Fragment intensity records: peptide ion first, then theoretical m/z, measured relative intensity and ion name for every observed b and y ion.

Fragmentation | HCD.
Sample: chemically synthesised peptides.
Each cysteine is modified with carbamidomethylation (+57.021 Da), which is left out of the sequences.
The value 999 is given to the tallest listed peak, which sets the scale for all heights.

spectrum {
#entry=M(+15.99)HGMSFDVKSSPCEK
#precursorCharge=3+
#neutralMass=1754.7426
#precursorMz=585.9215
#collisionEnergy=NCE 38
#Product m/z,intensity,Ion
147.113,190,y1
276.155,130,y2
285.102,360,b2
342.123,220,b3
418.203,160,y7++
436.186,210,y3
467.737,60,y8++
473.164,100,b4
525.250,10,y9++
533.239,989,y4
560.196,70,b5
598.784,10,y10++
620.271,270,y5
642.300,50,y11++
707.303,999,y6
736.331,50,y13++
822.291,190,b7
835.398,290,y7
921.359,50,b8
934.466,80,y8
1049.493,70,y9
1196.562,30,y10
1283.594,20,y11
}

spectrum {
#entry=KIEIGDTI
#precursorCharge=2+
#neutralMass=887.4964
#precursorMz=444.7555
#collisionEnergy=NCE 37
#Product m/z,intensity,Ion
132.102,999,y1
233.150,270,y2
242.186,130,b2
371.229,280,b3
379.208,80,b7++
484.313,160,b4
541.334,120,b5
656.361,260,b6
757.409,50,b7
}

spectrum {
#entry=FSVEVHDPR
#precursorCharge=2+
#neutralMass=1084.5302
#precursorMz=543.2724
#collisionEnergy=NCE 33
#Product m/z,intensity,Ion
175.119,170,y1
235.108,60,b2
272.172,999,y2
463.219,50,b4
469.738,10,y8++
524.258,50,y4
623.326,60,y5
699.346,20,b6
752.369,90,y6
814.373,100,b7
851.437,50,y7
938.469,30,y8
}

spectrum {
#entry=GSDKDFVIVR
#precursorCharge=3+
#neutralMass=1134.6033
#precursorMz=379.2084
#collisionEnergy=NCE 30
#Product m/z,intensity,Ion
145.061,60,b2
175.119,430,y1
194.139,20,y3++
260.088,20,b3
274.187,380,y2
387.271,999,y3
388.183,50,b4
486.340,170,y4
503.210,170,b5
633.408,90,y5
650.278,320,b6
748.435,130,y6
749.346,30,b7
}

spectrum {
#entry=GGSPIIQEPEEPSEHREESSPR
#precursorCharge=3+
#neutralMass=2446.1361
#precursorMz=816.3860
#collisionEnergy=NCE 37
#Product m/z,intensity,Ion
175.119,40,y1
202.082,10,b3
272.172,40,y2
299.135,50,b4
412.219,110,b5
446.236,80,y4
499.244,90,y8++
525.303,20,b6
575.278,10,y5
655.808,340,y11++
704.321,50,y6
720.329,150,y12++
784.850,50,y13++
833.377,999,y14++
897.898,270,y15++
961.927,360,y16++
997.481,40,y8
1001.461,40,b18++
1018.469,440,y17++
1075.011,50,y18++
1123.538,50,y19++
}

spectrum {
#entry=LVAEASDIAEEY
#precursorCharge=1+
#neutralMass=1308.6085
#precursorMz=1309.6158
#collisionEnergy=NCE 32
#Product m/z,intensity,Ion
182.081,160,y1
213.160,460,b2
284.197,410,b3
413.239,589,b4
484.277,390,b5
571.309,200,b6
686.336,999,b7
799.420,250,b8
870.457,140,b9
}

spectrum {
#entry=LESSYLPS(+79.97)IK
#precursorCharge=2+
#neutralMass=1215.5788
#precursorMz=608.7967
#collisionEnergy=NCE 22
#Product m/z,intensity,Ion
147.113,40,y1
243.134,769,b2
260.197,10,y2
330.166,80,b3
417.198,30,b4
427.195,20,y3
487.733,50,y8++
524.248,300,y4
552.255,60,y9++
580.261,80,b5
637.332,160,y5
693.345,90,b6
800.395,130,y6
887.427,130,y7
974.459,999,y8
1103.502,60,y9
}

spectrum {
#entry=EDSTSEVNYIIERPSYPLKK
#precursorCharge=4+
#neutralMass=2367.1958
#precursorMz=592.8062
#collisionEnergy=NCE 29
#Product m/z,intensity,Ion
147.113,130,y1
245.077,30,b2
275.208,80,y2
410.912,30,y10+++
448.606,40,y11+++
485.345,40,y4
494.801,40,y8++
540.975,20,y13+++
559.322,140,y9++
615.864,999,y10++
649.231,100,b6
672.406,559,y11++
741.371,20,b19+++
748.300,40,b7
753.938,260,y12++
810.959,310,y13++
860.493,90,y14++
862.342,70,b8
968.531,30,y16++
1025.406,30,b9
}

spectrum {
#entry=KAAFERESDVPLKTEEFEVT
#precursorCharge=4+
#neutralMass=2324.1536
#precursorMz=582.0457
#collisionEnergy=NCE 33
#Product m/z,intensity,Ion
120.066,999,y1
200.139,40,b2
219.134,210,y2
271.176,10,b3
460.235,10,b8++
517.749,350,b9++
524.951,10,b14+++
547.287,20,b5
548.282,10,y9++
567.283,450,b10++
610.979,90,b16+++
615.809,150,b11++
660.002,100,b17+++
672.351,280,b12++
703.016,120,b18+++
736.039,20,b19+++
736.399,90,b13++
786.923,30,b14++
851.444,40,b15++
915.965,50,b16++
954.465,20,y16++
989.499,40,b17++
1034.490,90,b9
1054.021,70,b18++
1133.559,130,b10
1343.695,20,b12
}